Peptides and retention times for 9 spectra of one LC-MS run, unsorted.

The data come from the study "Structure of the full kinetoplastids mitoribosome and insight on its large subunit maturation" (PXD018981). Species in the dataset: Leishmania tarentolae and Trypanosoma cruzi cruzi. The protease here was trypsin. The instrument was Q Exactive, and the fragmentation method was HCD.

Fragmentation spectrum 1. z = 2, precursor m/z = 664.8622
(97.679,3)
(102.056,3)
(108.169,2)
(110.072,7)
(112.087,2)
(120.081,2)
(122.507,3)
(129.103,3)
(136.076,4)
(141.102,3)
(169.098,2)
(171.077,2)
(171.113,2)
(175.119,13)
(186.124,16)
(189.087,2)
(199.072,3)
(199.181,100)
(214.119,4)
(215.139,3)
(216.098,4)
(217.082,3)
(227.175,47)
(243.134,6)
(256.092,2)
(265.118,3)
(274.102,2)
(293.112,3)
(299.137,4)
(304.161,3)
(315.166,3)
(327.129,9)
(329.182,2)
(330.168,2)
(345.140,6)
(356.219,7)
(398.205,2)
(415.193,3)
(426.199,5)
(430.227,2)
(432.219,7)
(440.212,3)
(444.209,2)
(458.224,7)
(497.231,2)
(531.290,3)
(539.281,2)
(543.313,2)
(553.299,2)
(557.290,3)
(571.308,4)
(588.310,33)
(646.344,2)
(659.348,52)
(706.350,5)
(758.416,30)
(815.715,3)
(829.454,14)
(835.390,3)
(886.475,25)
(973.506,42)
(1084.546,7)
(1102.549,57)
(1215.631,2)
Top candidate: LIESGAVAGVQER
Match confidence: confident, 99%
Annotation:
(97.679,3) "unassigned"
(102.056,3) "imm(E)"
(108.169,2) "unassigned"
(110.072,7) "unassigned"
(112.087,2) "imm(R-17)"
(120.081,2) "unassigned"
(122.507,3) "unassigned"
(129.103,3) "unassigned"
(136.076,4) "unassigned"
(141.102,3) "unassigned"
(169.098,2) "unassigned"
(171.077,2) "unassigned"
(171.113,2) "internal AV"
(175.119,13) "y1"
(186.124,16) "unassigned"
(189.087,2) "internal ES-28"
(199.072,3) "internal ES-18"
(199.181,100) "a2"
(214.119,4) "unassigned"
(215.139,3) "internal IE-28"
(216.098,4) "internal SGA"
(217.082,3) "internal ES"
(227.175,47) "b2"
(243.134,6) "internal IE"
(256.092,2) "internal ESG-18"
(265.118,3) "unassigned"
(274.102,2) "internal ESG"
(293.112,3) "unassigned"
(299.137,4) "unassigned"
(304.161,3) "y2"
(315.166,3) "internal SGAV"
(327.129,9) "unassigned"
(329.182,2) "unassigned"
(330.168,2) "internal IES"
(345.140,6) "internal ESGA"
(356.219,7) "b3"
(398.205,2) "unassigned"
(415.193,3) "y3-17"
(426.199,5) "unassigned"
(430.227,2) "unassigned"
(432.219,7) "y3"
(440.212,3) "unassigned"
(444.209,2) "unassigned"
(458.224,7) "unassigned"
(497.231,2) "unassigned"
(531.290,3) "y4"
(539.281,2) "unassigned"
(543.313,2) "a6"
(553.299,2) "b6-18"
(557.290,3) "unassigned"
(571.308,4) "b6"
(588.310,33) "y5"
(646.344,2) "unassigned"
(659.348,52) "y6"
(706.350,5) "unassigned"
(758.416,30) "y7"
(815.715,3) "unassigned"
(829.454,14) "y8"
(835.390,3) "unassigned"
(886.475,25) "y9"
(973.506,42) "y10"
(1084.546,7) "y11-18"
(1102.549,57) "y11"
(1215.631,2) "y12"
tR = 66.6 min

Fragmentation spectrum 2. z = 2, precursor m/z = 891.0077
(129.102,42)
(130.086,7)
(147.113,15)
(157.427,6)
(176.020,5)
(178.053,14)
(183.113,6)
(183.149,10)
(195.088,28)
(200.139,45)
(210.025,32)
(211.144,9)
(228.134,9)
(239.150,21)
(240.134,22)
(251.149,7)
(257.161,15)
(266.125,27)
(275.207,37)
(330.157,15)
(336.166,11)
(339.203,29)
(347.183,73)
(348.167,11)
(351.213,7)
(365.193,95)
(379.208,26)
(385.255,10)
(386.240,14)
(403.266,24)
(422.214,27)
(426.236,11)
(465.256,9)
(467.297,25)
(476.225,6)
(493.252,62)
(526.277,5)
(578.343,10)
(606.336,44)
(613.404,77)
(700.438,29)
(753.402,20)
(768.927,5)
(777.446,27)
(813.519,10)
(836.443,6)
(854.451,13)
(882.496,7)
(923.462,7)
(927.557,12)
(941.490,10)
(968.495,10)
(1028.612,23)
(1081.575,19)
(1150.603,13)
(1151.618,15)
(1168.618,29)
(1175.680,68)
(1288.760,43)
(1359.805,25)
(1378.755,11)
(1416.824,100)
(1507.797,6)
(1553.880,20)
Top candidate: NIHGAIFTNLSPIQKK
Match confidence: confident, 99%
Annotation:
(129.102,42) "y1-18"
(130.086,7) "y1-17"
(147.113,15) "y1"
(157.427,6) "unassigned"
(176.020,5) "unassigned"
(178.053,14) "unassigned"
(183.113,6) "unassigned"
(183.149,10) "internal PI-28"
(195.088,28) "internal HG"
(200.139,45) "a2"
(210.025,32) "unassigned"
(211.144,9) "internal PI"
(228.134,9) "b2"
(239.150,21) "unassigned"
(240.134,22) "unassigned"
(251.149,7) "internal IH"
(257.161,15) "internal QK"
(266.125,27) "internal HGA"
(275.207,37) "y2"
(330.157,15) "unassigned"
(336.166,11) "unassigned"
(339.203,29) "internal PIQ"
(347.183,73) "b3-18"
(348.167,11) "b3-17"
(351.213,7) "unassigned"
(365.193,95) "b3"
(379.208,26) "internal IHGA"
(385.255,10) "y3-18"
(386.240,14) "y3-17"
(403.266,24) "y3"
(422.214,27) "b4"
(426.236,11) "internal SPIQ"
(465.256,9) "a5"
(467.297,25) "internal PIQK"
(476.225,6) "b5-17"
(493.252,62) "b5"
(526.277,5) "unassigned"
(578.343,10) "a6"
(606.336,44) "b6"
(613.404,77) "y5"
(700.438,29) "y6"
(753.402,20) "b7"
(768.927,5) "y14-17^2"
(777.446,27) "y14^2"
(813.519,10) "y7"
(836.443,6) "b8-18"
(854.451,13) "b8"
(882.496,7) "precursor-17^2"
(923.462,7) "unassigned"
(927.557,12) "y8"
(941.490,10) "unassigned"
(968.495,10) "b9"
(1028.612,23) "y9"
(1081.575,19) "b10"
(1150.603,13) "b11-18"
(1151.618,15) "unassigned"
(1168.618,29) "b11"
(1175.680,68) "y10"
(1288.760,43) "y11"
(1359.805,25) "y12"
(1378.755,11) "b13"
(1416.824,100) "y13"
(1507.797,6) "unassigned"
(1553.880,20) "y14"
tR = 87.1 min

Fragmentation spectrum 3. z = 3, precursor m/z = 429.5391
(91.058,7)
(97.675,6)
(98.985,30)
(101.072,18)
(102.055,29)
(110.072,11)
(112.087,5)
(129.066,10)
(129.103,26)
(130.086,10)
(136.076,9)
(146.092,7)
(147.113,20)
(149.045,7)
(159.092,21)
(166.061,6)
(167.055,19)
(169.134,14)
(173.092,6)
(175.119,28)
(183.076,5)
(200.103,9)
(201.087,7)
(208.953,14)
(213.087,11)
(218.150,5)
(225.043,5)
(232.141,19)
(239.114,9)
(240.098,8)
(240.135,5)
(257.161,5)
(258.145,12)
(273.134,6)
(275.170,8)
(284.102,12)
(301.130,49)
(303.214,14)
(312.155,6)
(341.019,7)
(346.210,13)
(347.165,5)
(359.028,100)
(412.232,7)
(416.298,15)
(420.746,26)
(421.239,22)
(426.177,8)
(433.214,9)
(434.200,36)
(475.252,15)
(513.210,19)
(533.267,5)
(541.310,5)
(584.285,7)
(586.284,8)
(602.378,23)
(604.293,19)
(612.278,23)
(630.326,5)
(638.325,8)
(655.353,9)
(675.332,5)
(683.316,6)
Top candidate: YHPDVAEEAQK
Match confidence: confident, 99%
Annotation:
(91.058,7) "unassigned"
(97.675,6) "unassigned"
(98.985,30) "unassigned"
(101.072,18) "imm(Q)"
(102.055,29) "imm(E)"
(110.072,11) "imm(H)"
(112.087,5) "unassigned"
(129.066,10) "unassigned"
(129.103,26) "y1-18"
(130.086,10) "y1-17"
(136.076,9) "imm(Y)"
(146.092,7) "unassigned"
(147.113,20) "y1"
(149.045,7) "unassigned"
(159.092,21) "unassigned"
(166.061,6) "unassigned"
(167.055,19) "unassigned"
(169.134,14) "unassigned"
(173.092,6) "unassigned"
(175.119,28) "unassigned"
(183.076,5) "unassigned"
(200.103,9) "unassigned"
(201.087,7) "unassigned"
(208.953,14) "unassigned"
(213.087,11) "unassigned"
(218.150,5) "unassigned"
(225.043,5) "unassigned"
(232.141,19) "unassigned"
(239.114,9) "unassigned"
(240.098,8) "unassigned"
(240.135,5) "unassigned"
(257.161,5) "y2-18"
(258.145,12) "y2-17"
(273.134,6) "a2"
(275.170,8) "y2"
(284.102,12) "unassigned"
(301.130,49) "b2"
(303.214,14) "unassigned"
(312.155,6) "internal PDV"
(341.019,7) "unassigned"
(346.210,13) "y3"
(347.165,5) "unassigned"
(359.028,100) "unassigned"
(412.232,7) "unassigned"
(416.298,15) "unassigned"
(420.746,26) "unassigned"
(421.239,22) "unassigned"
(426.177,8) "unassigned"
(433.214,9) "unassigned"
(434.200,36) "unassigned"
(475.252,15) "y4"
(513.210,19) "b4"
(533.267,5) "unassigned"
(541.310,5) "unassigned"
(584.285,7) "a5"
(586.284,8) "y5-18"
(602.378,23) "unassigned"
(604.293,19) "y5"
(612.278,23) "b5"
(630.326,5) "unassigned"
(638.325,8) "unassigned"
(655.353,9) "unassigned"
(675.332,5) "y6"
(683.316,6) "b6"
tR = 37.7 min

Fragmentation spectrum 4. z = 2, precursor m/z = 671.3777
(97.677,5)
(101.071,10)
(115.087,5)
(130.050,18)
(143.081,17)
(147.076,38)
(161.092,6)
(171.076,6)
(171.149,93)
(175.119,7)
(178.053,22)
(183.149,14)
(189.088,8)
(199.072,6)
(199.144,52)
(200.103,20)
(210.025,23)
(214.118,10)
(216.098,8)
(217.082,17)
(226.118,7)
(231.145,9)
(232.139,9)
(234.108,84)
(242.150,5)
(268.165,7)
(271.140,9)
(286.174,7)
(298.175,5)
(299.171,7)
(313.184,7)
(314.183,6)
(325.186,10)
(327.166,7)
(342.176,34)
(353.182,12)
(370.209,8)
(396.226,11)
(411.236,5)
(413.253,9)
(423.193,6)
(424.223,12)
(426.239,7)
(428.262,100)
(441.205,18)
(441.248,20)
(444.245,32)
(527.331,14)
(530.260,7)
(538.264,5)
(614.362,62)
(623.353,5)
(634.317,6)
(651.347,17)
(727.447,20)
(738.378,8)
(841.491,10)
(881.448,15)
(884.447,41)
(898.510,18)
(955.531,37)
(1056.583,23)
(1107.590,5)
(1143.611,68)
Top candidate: VVSTGGNISVPVGR
Match confidence: confident, 99%
Annotation:
(97.677,5) "unassigned"
(101.071,10) "unassigned"
(115.087,5) "unassigned"
(130.050,18) "unassigned"
(143.081,17) "unassigned"
(147.076,38) "unassigned"
(161.092,6) "internal ST-28"
(171.076,6) "internal ST-18"
(171.149,93) "a2"
(175.119,7) "y1"
(178.053,22) "unassigned"
(183.149,14) "unassigned"
(189.088,8) "internal ST"
(199.072,6) "unassigned"
(199.144,52) "b2"
(200.103,20) "unassigned"
(210.025,23) "unassigned"
(214.118,10) "unassigned"
(216.098,8) "internal TGG"
(217.082,17) "unassigned"
(226.118,7) "unassigned"
(231.145,9) "unassigned"
(232.139,9) "y2"
(234.108,84) "unassigned"
(242.150,5) "unassigned"
(268.165,7) "b3-18"
(271.140,9) "unassigned"
(286.174,7) "b3"
(298.175,5) "unassigned"
(299.171,7) "unassigned"
(313.184,7) "unassigned"
(314.183,6) "y3-17"
(325.186,10) "unassigned"
(327.166,7) "unassigned"
(342.176,34) "internal GGNI"
(353.182,12) "unassigned"
(370.209,8) "unassigned"
(396.226,11) "unassigned"
(411.236,5) "y4-17"
(413.253,9) "unassigned"
(423.193,6) "unassigned"
(424.223,12) "unassigned"
(426.239,7) "b5-18"
(428.262,100) "y4"
(441.205,18) "unassigned"
(441.248,20) "y9-17^2"
(444.245,32) "b5"
(527.331,14) "y5"
(530.260,7) "unassigned"
(538.264,5) "unassigned"
(614.362,62) "y6"
(623.353,5) "unassigned"
(634.317,6) "unassigned"
(651.347,17) "unassigned"
(727.447,20) "y7"
(738.378,8) "unassigned"
(841.491,10) "y8"
(881.448,15) "unassigned"
(884.447,41) "unassigned"
(898.510,18) "y9"
(955.531,37) "y10"
(1056.583,23) "y11"
(1107.590,5) "unassigned"
(1143.611,68) "y12"
tR = 73.0 min

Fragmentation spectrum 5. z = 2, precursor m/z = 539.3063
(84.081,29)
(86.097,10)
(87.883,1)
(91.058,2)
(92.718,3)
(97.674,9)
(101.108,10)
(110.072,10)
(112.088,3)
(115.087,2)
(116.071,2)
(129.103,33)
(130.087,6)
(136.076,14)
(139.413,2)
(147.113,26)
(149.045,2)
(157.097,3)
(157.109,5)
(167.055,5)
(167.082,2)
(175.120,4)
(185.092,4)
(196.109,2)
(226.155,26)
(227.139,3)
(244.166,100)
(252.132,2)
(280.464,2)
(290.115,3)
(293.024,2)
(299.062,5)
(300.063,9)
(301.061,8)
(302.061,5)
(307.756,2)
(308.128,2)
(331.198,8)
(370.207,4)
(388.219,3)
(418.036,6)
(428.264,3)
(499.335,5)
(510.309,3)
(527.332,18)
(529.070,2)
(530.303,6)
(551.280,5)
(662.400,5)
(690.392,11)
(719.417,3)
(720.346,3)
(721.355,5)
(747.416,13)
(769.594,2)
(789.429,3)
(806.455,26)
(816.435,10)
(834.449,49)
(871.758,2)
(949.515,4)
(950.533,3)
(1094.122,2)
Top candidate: RTGLVYGSPK
Match confidence: confident, 99%
Annotation:
(84.081,29) "imm(K-17)"
(86.097,10) "imm(L/I)"
(87.883,1) "unassigned"
(91.058,2) "unassigned"
(92.718,3) "unassigned"
(97.674,9) "unassigned"
(101.108,10) "imm(K)"
(110.072,10) "unassigned"
(112.088,3) "imm(R-17)"
(115.087,2) "unassigned"
(116.071,2) "unassigned"
(129.103,33) "y1-18"
(130.087,6) "y1-17"
(136.076,14) "imm(Y)"
(139.413,2) "unassigned"
(147.113,26) "y1"
(149.045,2) "unassigned"
(157.097,3) "internal SP-28"
(157.109,5) "unassigned"
(167.055,5) "unassigned"
(167.082,2) "internal SP-18"
(175.120,4) "unassigned"
(185.092,4) "internal SP"
(196.109,2) "unassigned"
(226.155,26) "y2-18"
(227.139,3) "y2-17"
(244.166,100) "y2"
(252.132,2) "unassigned"
(280.464,2) "unassigned"
(290.115,3) "unassigned"
(293.024,2) "unassigned"
(299.062,5) "unassigned"
(300.063,9) "unassigned"
(301.061,8) "unassigned"
(302.061,5) "unassigned"
(307.756,2) "unassigned"
(308.128,2) "unassigned"
(331.198,8) "y3"
(370.207,4) "y4-18"
(388.219,3) "y4"
(418.036,6) "unassigned"
(428.264,3) "b4"
(499.335,5) "a5"
(510.309,3) "b5-17"
(527.332,18) "b5"
(529.070,2) "unassigned"
(530.303,6) "precursor-18^2"
(551.280,5) "y5"
(662.400,5) "a6"
(690.392,11) "b6"
(719.417,3) "a7"
(720.346,3) "unassigned"
(721.355,5) "unassigned"
(747.416,13) "b7"
(769.594,2) "unassigned"
(789.429,3) "unassigned"
(806.455,26) "a8"
(816.435,10) "b8-18"
(834.449,49) "b8"
(871.758,2) "unassigned"
(949.515,4) "unassigned"
(950.533,3) "unassigned"
(1094.122,2) "unassigned"
tR = 39.9 min

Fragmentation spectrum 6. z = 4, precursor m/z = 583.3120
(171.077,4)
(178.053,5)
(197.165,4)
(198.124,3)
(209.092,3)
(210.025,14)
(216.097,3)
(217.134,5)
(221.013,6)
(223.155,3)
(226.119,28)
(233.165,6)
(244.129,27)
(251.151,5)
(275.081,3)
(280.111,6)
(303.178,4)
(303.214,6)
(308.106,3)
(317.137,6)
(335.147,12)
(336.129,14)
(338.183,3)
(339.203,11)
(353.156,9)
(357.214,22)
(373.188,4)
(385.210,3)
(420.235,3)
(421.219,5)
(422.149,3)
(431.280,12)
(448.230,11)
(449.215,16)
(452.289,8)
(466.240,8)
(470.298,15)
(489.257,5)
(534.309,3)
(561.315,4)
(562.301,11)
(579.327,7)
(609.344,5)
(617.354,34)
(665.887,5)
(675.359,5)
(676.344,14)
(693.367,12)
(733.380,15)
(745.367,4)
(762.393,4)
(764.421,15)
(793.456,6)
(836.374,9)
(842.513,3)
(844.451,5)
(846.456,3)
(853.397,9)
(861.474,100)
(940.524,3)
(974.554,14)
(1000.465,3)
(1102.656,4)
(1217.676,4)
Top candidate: QSHLLNC(+57.02)FIDKLPFWQRK
Match confidence: confident, 99%
Annotation:
(171.077,4) "unassigned"
(178.053,5) "unassigned"
(197.165,4) "unassigned"
(198.124,3) "unassigned"
(209.092,3) "unassigned"
(210.025,14) "unassigned"
(216.097,3) "b2"
(217.134,5) "unassigned"
(221.013,6) "unassigned"
(223.155,3) "internal HL-28"
(226.119,28) "unassigned"
(233.165,6) "unassigned"
(244.129,27) "internal DK"
(251.151,5) "internal HL"
(275.081,3) "internal NC(+57.02)"
(280.111,6) "internal C(+57.02)F-28"
(303.178,4) "unassigned"
(303.214,6) "y2"
(308.106,3) "internal C(+57.02)F"
(317.137,6) "unassigned"
(335.147,12) "b3-18"
(336.129,14) "b3-17"
(338.183,3) "b6-18^2"
(339.203,11) "unassigned"
(353.156,9) "b3"
(357.214,22) "internal IDK"
(373.188,4) "unassigned"
(385.210,3) "unassigned"
(420.235,3) "unassigned"
(421.219,5) "unassigned"
(422.149,3) "internal NC(+57.02)F"
(431.280,12) "y3"
(448.230,11) "b4-18"
(449.215,16) "b4-17"
(452.289,8) "unassigned"
(466.240,8) "b4"
(470.298,15) "internal IDKL"
(489.257,5) "unassigned"
(534.309,3) "unassigned"
(561.315,4) "b5-18"
(562.301,11) "b5-17"
(579.327,7) "b5"
(609.344,5) "y9^2"
(617.354,34) "y4"
(665.887,5) "y10^2"
(675.359,5) "b6-18"
(676.344,14) "b6-17"
(693.367,12) "b6"
(733.380,15) "unassigned"
(745.367,4) "unassigned"
(762.393,4) "unassigned"
(764.421,15) "y5"
(793.456,6) "unassigned"
(836.374,9) "b7-17"
(842.513,3) "unassigned"
(844.451,5) "y6-17"
(846.456,3) "unassigned"
(853.397,9) "b7"
(861.474,100) "y6"
(940.524,3) "unassigned"
(974.554,14) "y7"
(1000.465,3) "b8"
(1102.656,4) "y8"
(1217.676,4) "y9"
tR = 133.6 min

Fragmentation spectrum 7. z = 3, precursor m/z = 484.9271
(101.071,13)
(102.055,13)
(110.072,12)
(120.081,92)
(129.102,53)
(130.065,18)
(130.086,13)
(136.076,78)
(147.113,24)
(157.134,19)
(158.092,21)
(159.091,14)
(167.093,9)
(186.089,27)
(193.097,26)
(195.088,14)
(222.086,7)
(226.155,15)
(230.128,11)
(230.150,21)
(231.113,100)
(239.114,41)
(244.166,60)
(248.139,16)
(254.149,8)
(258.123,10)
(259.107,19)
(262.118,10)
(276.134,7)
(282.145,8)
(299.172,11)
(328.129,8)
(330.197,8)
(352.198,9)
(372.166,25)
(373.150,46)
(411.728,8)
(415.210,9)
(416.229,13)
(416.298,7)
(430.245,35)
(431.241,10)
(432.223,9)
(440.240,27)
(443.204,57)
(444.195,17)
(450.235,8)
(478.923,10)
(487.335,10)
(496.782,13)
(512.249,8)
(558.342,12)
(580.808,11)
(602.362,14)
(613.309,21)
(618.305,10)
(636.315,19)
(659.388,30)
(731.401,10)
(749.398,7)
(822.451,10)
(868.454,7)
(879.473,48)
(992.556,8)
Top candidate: QFNALGYTKWPK
Match confidence: confident, 99%
Annotation:
(101.071,13) "a1"
(102.055,13) "unassigned"
(110.072,12) "unassigned"
(120.081,92) "imm(F)"
(129.102,53) "y1-18"
(130.065,18) "unassigned"
(130.086,13) "y1-17"
(136.076,78) "imm(Y)"
(147.113,24) "y1"
(157.134,19) "unassigned"
(158.092,21) "internal NA-28"
(159.091,14) "imm(W)"
(167.093,9) "unassigned"
(186.089,27) "internal NA"
(193.097,26) "unassigned"
(195.088,14) "unassigned"
(222.086,7) "unassigned"
(226.155,15) "y2-18"
(230.128,11) "unassigned"
(230.150,21) "internal TK"
(231.113,100) "unassigned"
(239.114,41) "unassigned"
(244.166,60) "y2"
(248.139,16) "a2"
(254.149,8) "unassigned"
(258.123,10) "b2-18"
(259.107,19) "b2-17"
(262.118,10) "internal FN"
(276.134,7) "b2"
(282.145,8) "unassigned"
(299.172,11) "internal NAL"
(328.129,8) "unassigned"
(330.197,8) "y5^2"
(352.198,9) "unassigned"
(372.166,25) "b3-18"
(373.150,46) "b3-17"
(411.728,8) "y6^2"
(415.210,9) "unassigned"
(416.229,13) "internal TKW"
(416.298,7) "unassigned"
(430.245,35) "y3"
(431.241,10) "unassigned"
(432.223,9) "unassigned"
(440.240,27) "y7^2"
(443.204,57) "b4-18"
(444.195,17) "unassigned"
(450.235,8) "internal GYTK"
(478.923,10) "precursor-18^3"
(487.335,10) "unassigned"
(496.782,13) "y8^2"
(512.249,8) "unassigned"
(558.342,12) "y4"
(580.808,11) "y10-17^2"
(602.362,14) "unassigned"
(613.309,21) "b6-18"
(618.305,10) "unassigned"
(636.315,19) "unassigned"
(659.388,30) "y5"
(731.401,10) "unassigned"
(749.398,7) "unassigned"
(822.451,10) "y6"
(868.454,7) "unassigned"
(879.473,48) "y7"
(992.556,8) "y8"
Looks chimeric with: THLSGPLRDEVEDALRK [z=4] - b2 239.114, b3 352.198, y3 416.298, y4 487.335, y5 602.362, y6 731.401
tR = 99.1 min

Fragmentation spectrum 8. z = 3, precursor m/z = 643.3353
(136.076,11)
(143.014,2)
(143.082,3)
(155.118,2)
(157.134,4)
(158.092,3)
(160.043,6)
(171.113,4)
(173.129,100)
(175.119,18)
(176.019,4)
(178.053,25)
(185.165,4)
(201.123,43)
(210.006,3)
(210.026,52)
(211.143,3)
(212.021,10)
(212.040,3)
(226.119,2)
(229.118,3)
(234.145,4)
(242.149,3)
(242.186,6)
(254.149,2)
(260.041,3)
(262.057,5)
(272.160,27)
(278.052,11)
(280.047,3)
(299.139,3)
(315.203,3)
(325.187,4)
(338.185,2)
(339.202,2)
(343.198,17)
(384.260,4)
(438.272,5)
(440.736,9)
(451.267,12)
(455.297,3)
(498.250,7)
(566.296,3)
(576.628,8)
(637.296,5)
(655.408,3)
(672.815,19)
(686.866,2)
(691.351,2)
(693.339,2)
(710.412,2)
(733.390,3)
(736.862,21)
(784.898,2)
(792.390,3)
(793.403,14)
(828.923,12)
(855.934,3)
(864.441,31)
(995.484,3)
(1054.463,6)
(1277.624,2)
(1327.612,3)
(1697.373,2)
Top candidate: TVAALKAYDDASRDIYR
Match confidence: confident, 99%
Annotation:
(136.076,11) "imm(Y)"
(143.014,2) "unassigned"
(143.082,3) "internal AA"
(155.118,2) "unassigned"
(157.134,4) "unassigned"
(158.092,3) "y1-17"
(160.043,6) "unassigned"
(171.113,4) "internal VA"
(173.129,100) "a2"
(175.119,18) "y1"
(176.019,4) "unassigned"
(178.053,25) "unassigned"
(185.165,4) "unassigned"
(201.123,43) "b2"
(210.006,3) "unassigned"
(210.026,52) "unassigned"
(211.143,3) "unassigned"
(212.021,10) "unassigned"
(212.040,3) "unassigned"
(226.119,2) "unassigned"
(229.118,3) "internal DI"
(234.145,4) "unassigned"
(242.149,3) "internal VAA"
(242.186,6) "internal LK"
(254.149,2) "b3-18"
(260.041,3) "unassigned"
(262.057,5) "unassigned"
(272.160,27) "b3"
(278.052,11) "unassigned"
(280.047,3) "unassigned"
(299.139,3) "unassigned"
(315.203,3) "a4"
(325.187,4) "b4-18"
(338.185,2) "y2"
(339.202,2) "unassigned"
(343.198,17) "b4"
(384.260,4) "internal AALK"
(438.272,5) "b5-18"
(440.736,9) "y7^2"
(451.267,12) "y3"
(455.297,3) "unassigned"
(498.250,7) "y8^2"
(566.296,3) "y4"
(576.628,8) "y15^3"
(637.296,5) "y10^2"
(655.408,3) "b7"
(672.815,19) "y11^2"
(686.866,2) "unassigned"
(691.351,2) "unassigned"
(693.339,2) "unassigned"
(710.412,2) "unassigned"
(733.390,3) "unassigned"
(736.862,21) "y12^2"
(784.898,2) "y13-17^2"
(792.390,3) "unassigned"
(793.403,14) "y13^2"
(828.923,12) "y14^2"
(855.934,3) "y15-17^2"
(864.441,31) "y15^2"
(995.484,3) "y8"
(1054.463,6) "unassigned"
(1277.624,2) "unassigned"
(1327.612,3) "unassigned"
(1697.373,2) "unassigned"
tR = 95.1 min

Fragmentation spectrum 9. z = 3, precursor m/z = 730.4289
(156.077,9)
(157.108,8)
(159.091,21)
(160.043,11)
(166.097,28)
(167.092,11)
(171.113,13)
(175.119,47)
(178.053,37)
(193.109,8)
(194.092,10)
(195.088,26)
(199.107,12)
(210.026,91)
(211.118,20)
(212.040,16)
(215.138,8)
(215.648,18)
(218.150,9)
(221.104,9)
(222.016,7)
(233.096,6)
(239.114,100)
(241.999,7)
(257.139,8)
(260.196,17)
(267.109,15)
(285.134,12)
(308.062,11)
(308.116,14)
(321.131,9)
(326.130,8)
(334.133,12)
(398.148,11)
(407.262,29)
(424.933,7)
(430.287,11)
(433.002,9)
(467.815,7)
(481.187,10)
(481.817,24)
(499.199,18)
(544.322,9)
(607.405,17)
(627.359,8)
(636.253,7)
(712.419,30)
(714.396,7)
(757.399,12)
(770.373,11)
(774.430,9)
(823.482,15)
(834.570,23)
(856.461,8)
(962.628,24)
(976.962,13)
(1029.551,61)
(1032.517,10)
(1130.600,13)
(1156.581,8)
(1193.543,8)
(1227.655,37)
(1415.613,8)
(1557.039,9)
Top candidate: RRVIVPIQPTPGYPAHFIK
Match confidence: confident, 99%
Annotation:
(156.077,9) "unassigned"
(157.108,8) "b2^2"
(159.091,21) "unassigned"
(160.043,11) "unassigned"
(166.097,28) "unassigned"
(167.092,11) "unassigned"
(171.113,13) "unassigned"
(175.119,47) "unassigned"
(178.053,37) "unassigned"
(193.109,8) "unassigned"
(194.092,10) "unassigned"
(195.088,26) "unassigned"
(199.107,12) "unassigned"
(210.026,91) "unassigned"
(211.118,20) "unassigned"
(212.040,16) "unassigned"
(215.138,8) "unassigned"
(215.648,18) "unassigned"
(218.150,9) "unassigned"
(221.104,9) "unassigned"
(222.016,7) "unassigned"
(233.096,6) "unassigned"
(239.114,100) "unassigned"
(241.999,7) "unassigned"
(257.139,8) "unassigned"
(260.196,17) "y2"
(267.109,15) "unassigned"
(285.134,12) "unassigned"
(308.062,11) "unassigned"
(308.116,14) "unassigned"
(321.131,9) "unassigned"
(326.130,8) "unassigned"
(334.133,12) "unassigned"
(398.148,11) "unassigned"
(407.262,29) "y3"
(424.933,7) "unassigned"
(430.287,11) "unassigned"
(433.002,9) "unassigned"
(467.815,7) "unassigned"
(481.187,10) "unassigned"
(481.817,24) "b8^2"
(499.199,18) "unassigned"
(544.322,9) "y4"
(607.405,17) "b5-17"
(627.359,8) "unassigned"
(636.253,7) "unassigned"
(712.419,30) "y6"
(714.396,7) "unassigned"
(757.399,12) "unassigned"
(770.373,11) "unassigned"
(774.430,9) "y14-18^2"
(823.482,15) "b15^2"
(834.570,23) "b7"
(856.461,8) "unassigned"
(962.628,24) "b8"
(976.962,13) "unassigned"
(1029.551,61) "y9"
(1032.517,10) "unassigned"
(1130.600,13) "y10"
(1156.581,8) "unassigned"
(1193.543,8) "unassigned"
(1227.655,37) "y11"
(1415.613,8) "unassigned"
(1557.039,9) "unassigned"
tR = 97.3 min